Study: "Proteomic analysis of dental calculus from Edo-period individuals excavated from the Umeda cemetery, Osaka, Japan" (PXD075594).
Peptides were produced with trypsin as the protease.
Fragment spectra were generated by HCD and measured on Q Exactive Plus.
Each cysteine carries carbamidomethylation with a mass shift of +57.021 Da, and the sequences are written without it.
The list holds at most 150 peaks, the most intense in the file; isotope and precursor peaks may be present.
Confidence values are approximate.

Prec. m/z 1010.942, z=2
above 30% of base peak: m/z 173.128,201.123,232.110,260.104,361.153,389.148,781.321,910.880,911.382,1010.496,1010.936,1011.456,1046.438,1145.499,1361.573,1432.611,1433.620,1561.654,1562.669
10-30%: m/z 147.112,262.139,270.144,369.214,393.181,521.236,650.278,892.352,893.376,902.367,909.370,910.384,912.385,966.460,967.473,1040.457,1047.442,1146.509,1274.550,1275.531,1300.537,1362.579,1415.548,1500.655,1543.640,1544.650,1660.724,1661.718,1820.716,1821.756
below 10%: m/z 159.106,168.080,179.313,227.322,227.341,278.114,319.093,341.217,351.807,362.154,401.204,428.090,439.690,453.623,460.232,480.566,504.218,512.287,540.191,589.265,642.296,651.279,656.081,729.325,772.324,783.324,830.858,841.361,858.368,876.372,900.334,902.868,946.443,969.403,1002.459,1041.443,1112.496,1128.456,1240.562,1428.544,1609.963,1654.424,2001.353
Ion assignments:
  147.112 y(1) +K
  262.139 y(2) +D
  393.181 y(3) +M
  521.236 y(4) +Q
  650.278 y(5) +E
  781.321 y(6) +M
  909.370 y(7) +Q
  1046.438 y(8) +H
  1145.499 y(9) +V
  1274.550 y(10) +E
  1361.573 y(11) +S
  1432.611 y(12) +A
  1561.654 y(13) +E
  1660.724 y(14) +V
  830.858 y(14)^2+
  910.880 y(15)^2+ +C
  201.123 b(2) +TV
  361.153 b(3) +C
  589.265 b(5) +VE
  876.372 b(8) +ASE
  1112.496 b(10) +VH
  1240.562 b(11) +Q
  1500.655 b(13) +ME
  504.218 y(4)-NH3
  892.352 y(7)-NH3
  1128.456 y(9)-NH3
  1543.640 y(13)-H2O
  1544.650 y(13)-NH3
  772.324 y(13)-H2O^2+
  902.367 y(15)-NH3^2+
  642.296 b(6)-H2O
  729.325 b(7)-H2O
  858.368 b(8)-H2O
  173.128 a(2)
  1010.936 p^2+
  232.110 int(VC-CO)
  260.104 int(VC)
  389.148 int(CVE)
  362.154 b(3) isotope
  651.279 y(5) isotope
  902.868 y(15)-NH3^2+ isotope
  911.382 y(15)^2+ isotope
  1047.442 y(8) isotope
  1146.509 y(9) isotope
  1362.579 y(11) isotope
  1433.620 y(12) isotope
  1562.669 y(13) isotope
  1661.718 y(14) isotope
Plausible peptides:
* TVCVEASEVHQMEQMDK (near certain, 99%)
Monoisotopic mass: 2019.8700 Da | Share of listed intensity explained: 68% | Cleavages seen: 15 of 16